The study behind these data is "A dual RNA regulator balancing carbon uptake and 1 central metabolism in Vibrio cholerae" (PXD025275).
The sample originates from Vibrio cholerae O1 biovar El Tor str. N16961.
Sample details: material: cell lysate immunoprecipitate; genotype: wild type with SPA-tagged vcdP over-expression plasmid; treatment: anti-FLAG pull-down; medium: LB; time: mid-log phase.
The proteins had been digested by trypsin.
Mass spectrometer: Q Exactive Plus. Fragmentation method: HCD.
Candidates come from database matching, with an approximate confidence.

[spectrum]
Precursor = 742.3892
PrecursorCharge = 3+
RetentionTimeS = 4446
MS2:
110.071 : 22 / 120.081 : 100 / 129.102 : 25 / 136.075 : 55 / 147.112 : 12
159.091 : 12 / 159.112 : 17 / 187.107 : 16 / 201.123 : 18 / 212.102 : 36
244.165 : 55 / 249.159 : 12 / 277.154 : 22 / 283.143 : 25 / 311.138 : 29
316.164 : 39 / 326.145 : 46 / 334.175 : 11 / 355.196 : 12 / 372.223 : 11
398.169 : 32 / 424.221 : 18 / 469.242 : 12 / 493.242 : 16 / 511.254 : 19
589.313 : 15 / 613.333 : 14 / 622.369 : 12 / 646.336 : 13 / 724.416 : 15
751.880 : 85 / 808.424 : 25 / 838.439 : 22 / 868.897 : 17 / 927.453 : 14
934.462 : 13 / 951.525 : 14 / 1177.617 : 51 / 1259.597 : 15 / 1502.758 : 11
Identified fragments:
110.071  imm(H)
120.081  imm(F)
129.102  y1-H2O+
136.075  imm(Y)
147.112  y1+
159.112  a2+
187.107  b2+
201.123  int. LS
212.102  int. PN
244.165  y2+
249.159  int. YL-CO
277.154  int. YL
283.143  int. FY-CO
311.138  int. FY
316.164  b3-H2O+
326.145  int. PNN
334.175  b3+
355.196  y3-NH3+
372.223  y3+
398.169  int. SFY
424.221  int. FYL
511.254  int. SFYL
589.313  y10++
622.369  y5+
646.336  y11++
751.880  y13++
808.424  y14++
838.439  y7+
951.525  y8+
1177.617  y10+
1502.758  y13+
Call: VSFYLLPNNPELSEHIQPK (prob. 0.99)
Modified residues: none
Formula: C103H157N25O30
Intensity explained: 87%
Protein match: ABC-type transport auxiliary lipoprotein component domain-containing protein (VC_1755, Q9KR87)
Observed mass: 2224.146 Da
Residues whose order the peaks leave open: V1-S2, Y4-L5, P7-N8, P10-E11, S13-E14, H15-I16